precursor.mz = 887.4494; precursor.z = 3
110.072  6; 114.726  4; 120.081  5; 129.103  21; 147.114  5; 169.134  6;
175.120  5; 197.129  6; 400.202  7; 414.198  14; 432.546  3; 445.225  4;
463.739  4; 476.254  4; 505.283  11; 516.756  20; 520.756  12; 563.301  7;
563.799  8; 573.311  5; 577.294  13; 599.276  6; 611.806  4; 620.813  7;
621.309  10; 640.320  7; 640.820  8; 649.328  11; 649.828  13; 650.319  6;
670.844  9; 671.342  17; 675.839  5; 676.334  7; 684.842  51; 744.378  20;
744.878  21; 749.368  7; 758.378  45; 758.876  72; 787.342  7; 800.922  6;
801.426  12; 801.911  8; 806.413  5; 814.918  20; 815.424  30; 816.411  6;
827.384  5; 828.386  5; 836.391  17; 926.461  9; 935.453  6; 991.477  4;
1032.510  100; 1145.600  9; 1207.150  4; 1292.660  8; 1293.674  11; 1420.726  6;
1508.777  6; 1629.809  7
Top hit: KGGAMASSHVGGLSGAFIPVSEDAGMVK (confidence 99%)
Formula: C114H186N32O37S2; Theoretical neutral mass: 2659.3098 Da; Explained intensity: 78%; Cleavages seen: 14 of 27; Protein's organism: Acididesulfobacillus acetoxydans; Measured neutral mass: 2659.326 Da; Order not fixed by the main ion series: K1-M5, A6-H9, S21-D23, A24-V27
Annotated peaks:
110.072  6 imm(H); 114.726  4 ?; 120.081  5 imm(F); 129.103  21 y1-H2O; 147.114  5 y1; 169.134  6 PV-CO internal;
175.120  5 ?; 197.129  6 PV internal; 400.202  7 ?; 414.198  14 b9^2; 432.546  3 ?; 445.225  4 b5;
463.739  4 b10^2; 476.254  4 ?; 505.283  11 y5; 516.756  20 y10^2; 520.756  12 b12^2; 563.301  7 ?;
563.799  8 ?; 573.311  5 y11^2; 577.294  13 b13^2; 599.276  6 ?; 611.806  4 b14-H2O^2; 620.813  7 b14^2;
621.309  10 b14^2 M+1; 640.320  7 b15-H2O^2; 640.820  8 b15-NH3^2; 649.328  11 b15^2; 649.828  13 b15^2 M+1; 650.319  6 ?;
670.844  9 ?; 671.342  17 ?; 675.839  5 b16-H2O^2; 676.334  7 b16-NH3^2; 684.842  51 b16^2; 744.378  20 ?;
744.878  21 ?; 749.368  7 b17-H2O^2; 758.378  45 b17^2; 758.876  72 b17^2 M+1; 787.342  7 ?; 800.922  6 ?;
801.426  12 ?; 801.911  8 y16-H2O^2; 806.413  5 b18-NH3^2; 814.918  20 b18^2; 815.424  30 b18^2 M+1; 816.411  6 ?;
827.384  5 b9; 828.386  5 ?; 836.391  17 y8; 926.461  9 b10; 935.453  6 y9; 991.477  4 ?;
1032.510  100 y10; 1145.600  9 y11; 1207.150  4 ?; 1292.660  8 y12; 1293.674  11 y12 M+1; 1420.726  6 y14;
1508.777  6 ?; 1629.809  7 ?

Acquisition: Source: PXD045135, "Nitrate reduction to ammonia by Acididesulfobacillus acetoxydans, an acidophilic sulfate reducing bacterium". Organism(s): Acididesulfobacillus acetoxydans. Sample details: strain: DSM 29876; material: cells; medium: anoxic basal medium with glycerol and yeast extract; time: mid-exponential phase; treatment: nitrate as electron acceptor (20 mM nitrate). The proteins underwent trypsin digestion. These are HCD spectra acquired on Orbitrap Exploris 480.